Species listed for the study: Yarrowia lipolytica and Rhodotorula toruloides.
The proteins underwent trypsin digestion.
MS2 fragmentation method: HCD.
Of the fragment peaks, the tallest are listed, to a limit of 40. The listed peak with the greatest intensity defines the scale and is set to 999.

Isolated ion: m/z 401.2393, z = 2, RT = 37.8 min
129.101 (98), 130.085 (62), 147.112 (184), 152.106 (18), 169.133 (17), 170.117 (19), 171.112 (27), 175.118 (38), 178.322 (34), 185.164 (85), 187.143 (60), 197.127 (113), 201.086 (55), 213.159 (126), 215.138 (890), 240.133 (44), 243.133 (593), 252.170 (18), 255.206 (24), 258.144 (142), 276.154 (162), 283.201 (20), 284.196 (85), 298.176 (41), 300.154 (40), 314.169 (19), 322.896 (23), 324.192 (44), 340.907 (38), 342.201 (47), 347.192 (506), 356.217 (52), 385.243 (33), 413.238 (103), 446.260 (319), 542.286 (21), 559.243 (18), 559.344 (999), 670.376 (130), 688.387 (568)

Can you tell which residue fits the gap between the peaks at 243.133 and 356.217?
The spacing of 113.084 matches leucine or isoleucine (L/I), whose residue mass is 113.084.

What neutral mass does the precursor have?
Multiplying (m/z − 1.00728) by 2 gives a neutral mass of 800.464 Da.

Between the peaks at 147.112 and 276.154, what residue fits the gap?
Peak-to-peak difference 129.042; matches glutamate (E), residue mass 129.043.

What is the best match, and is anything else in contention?
LELVAEK [0.99]

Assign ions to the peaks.
  559.344 y5+
  215.138 a2+
  243.133 b2+
  688.387 y6+
  347.192 y3+
  446.260 y4+
  147.112 y1+
  276.154 y2+
  258.144 y2-H2O+
  670.376 y6-H2O+
  213.159 internal LV
  413.238 internal ELVA
  129.101 y1-H2O+
  284.196 internal LVA
  185.164 internal LV-CO
  130.085 y1-NH3+
  201.086 internal AE
  356.217 b3+
  342.201 internal ELV
  324.192 internal ELV-H2O
  300.154 internal VAE
  171.112 internal VA

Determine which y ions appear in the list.
y1, y2, y3, y4, y5 and y6.

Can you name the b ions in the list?
b2 and b3.